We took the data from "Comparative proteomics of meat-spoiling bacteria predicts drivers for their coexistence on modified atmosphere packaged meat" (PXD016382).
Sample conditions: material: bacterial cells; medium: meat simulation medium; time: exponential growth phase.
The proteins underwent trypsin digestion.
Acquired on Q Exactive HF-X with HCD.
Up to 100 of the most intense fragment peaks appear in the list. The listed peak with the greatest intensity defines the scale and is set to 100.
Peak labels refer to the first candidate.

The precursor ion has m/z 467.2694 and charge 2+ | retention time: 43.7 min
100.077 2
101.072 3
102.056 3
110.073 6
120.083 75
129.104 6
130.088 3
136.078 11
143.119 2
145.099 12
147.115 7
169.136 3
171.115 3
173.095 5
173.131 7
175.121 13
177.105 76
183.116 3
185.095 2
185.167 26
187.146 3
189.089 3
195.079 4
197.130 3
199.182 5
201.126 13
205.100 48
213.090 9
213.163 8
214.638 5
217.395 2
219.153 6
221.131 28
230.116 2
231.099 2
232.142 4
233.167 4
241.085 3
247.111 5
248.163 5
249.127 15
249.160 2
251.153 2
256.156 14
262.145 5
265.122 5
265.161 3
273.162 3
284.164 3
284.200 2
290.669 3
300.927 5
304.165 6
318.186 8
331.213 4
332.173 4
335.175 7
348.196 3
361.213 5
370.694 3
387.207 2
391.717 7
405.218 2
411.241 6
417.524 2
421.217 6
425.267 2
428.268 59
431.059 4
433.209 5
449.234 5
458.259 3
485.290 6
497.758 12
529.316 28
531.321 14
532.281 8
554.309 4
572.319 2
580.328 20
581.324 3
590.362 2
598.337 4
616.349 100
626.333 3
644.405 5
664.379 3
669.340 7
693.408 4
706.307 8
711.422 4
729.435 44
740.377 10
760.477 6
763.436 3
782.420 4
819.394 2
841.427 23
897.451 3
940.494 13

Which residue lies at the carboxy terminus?
R (arginine).

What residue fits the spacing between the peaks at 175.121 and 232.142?
Peak-to-peak difference 57.021; matches glycine (G), residue mass 57.021.

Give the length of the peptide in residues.
9 residues long.

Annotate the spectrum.
mz,ion
175.121,y1 +R
232.142,y2 +G
331.213,y3 +V
428.268,y4 +P
214.638,y4 2+
529.316,y5 +T
265.161,y5 2+
616.349,y6 +S
729.435,y7 +L
205.100,b2 +GF
318.186,b3 +L
405.218,b4 +S
411.241,y4-NH3
256.156,y5-H2O 2+
598.337,y6-H2O
711.422,y7-H2O
387.207,b4-H2O
177.105,a2
458.259,parent-H2O 2+
169.136,internal PV-CO
173.131,internal LS-CO
183.116,internal LS-H2O
189.089,internal ST
197.130,internal PV
201.126,internal LS
348.196,internal FLS
120.083,immonium F

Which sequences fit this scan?
GFLSTPVGR (confidence 99%)
Probable co-eluting peptide: LVTFVTGEEHIR, charge 3, m/z 467.59; its peaks: b2 213.163, y3 425.267, y4 554.309, y6 740.377, y7 841.427, y8 940.494